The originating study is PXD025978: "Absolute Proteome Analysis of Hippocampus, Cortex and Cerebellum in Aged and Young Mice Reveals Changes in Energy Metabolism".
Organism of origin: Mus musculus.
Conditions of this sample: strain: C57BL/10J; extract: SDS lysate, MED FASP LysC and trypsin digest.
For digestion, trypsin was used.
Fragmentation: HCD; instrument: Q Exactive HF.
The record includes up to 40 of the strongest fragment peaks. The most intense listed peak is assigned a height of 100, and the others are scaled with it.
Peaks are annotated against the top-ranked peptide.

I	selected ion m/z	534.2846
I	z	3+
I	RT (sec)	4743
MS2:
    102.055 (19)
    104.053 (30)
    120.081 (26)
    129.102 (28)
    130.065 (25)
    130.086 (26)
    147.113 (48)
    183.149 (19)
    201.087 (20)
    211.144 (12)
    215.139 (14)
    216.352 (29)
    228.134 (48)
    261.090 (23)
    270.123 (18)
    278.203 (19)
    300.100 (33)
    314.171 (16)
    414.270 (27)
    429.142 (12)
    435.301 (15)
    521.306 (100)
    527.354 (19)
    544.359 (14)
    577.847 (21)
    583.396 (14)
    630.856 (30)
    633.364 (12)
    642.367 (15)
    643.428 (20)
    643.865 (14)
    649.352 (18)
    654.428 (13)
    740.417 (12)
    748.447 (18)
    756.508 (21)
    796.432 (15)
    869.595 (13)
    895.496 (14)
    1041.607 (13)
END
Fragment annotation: y1 = 147.113, y9 = 1041.607, y9^2 = 521.306, y10^2 = 577.847, y11^2 = 642.367, y1-H2O = 129.102, y1-NH3 = 130.086, y4-NH3^2 = 215.139, y11-H2O^2 = 633.364, b3-H2O = 300.100, b4-H2O = 429.142, a1 = 102.055, imm M = 104.053
Top candidate: EGMEIPNLRDSLVK [0.90]
Elemental formula: C68H117N19O23S
Calculated mass: 1599.8290 Da
Mass error: +1.8 ppm
Intensity explained: 41%
Cleavages seen: 4 of 13
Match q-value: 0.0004
From protein: Vacuolar protein sorting-associated protein 41 homolog (Vps41, Q5KU39)
Position in protein: 731-744
Neutral mass: 1599.832 Da
Another precursor seems to contribute: TLRVLASGDNNRIPVIGPLK [z=4] - y4 = 414.270, y5 = 527.354, b5 = 583.396, b6 = 654.428